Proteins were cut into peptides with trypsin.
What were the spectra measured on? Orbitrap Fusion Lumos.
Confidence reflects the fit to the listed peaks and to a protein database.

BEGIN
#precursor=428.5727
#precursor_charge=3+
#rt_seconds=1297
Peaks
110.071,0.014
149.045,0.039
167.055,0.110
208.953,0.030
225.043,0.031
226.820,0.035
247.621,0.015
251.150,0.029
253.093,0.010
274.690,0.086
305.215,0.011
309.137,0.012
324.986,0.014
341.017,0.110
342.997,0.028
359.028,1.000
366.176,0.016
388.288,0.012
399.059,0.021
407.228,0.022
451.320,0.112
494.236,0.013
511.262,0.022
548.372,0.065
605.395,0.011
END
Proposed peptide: IHDQQGGPK(tmtpro) (99%)
Modified residues: a TMTpro tag on K9; Mass error: +0.6 ppm; Explained intensity: 20%; Bond coverage: 6 of 8; Source protein: Nitrogen fixation specific regulatory protein NifA (nifA, Q6MRD2); Species: Bdellovibrio bacteriovorus; Neutral mass: 1282.696 Da
Identified fragments: 110.071 (imm(H)) | 247.621 (b4++) | 251.150 (b2) | 274.690 (y2++) | 305.215 (whole tag) | 366.176 (b3) | 451.320 (y1) | 494.236 (b4) | 548.372 (y2) | 605.395 (y3)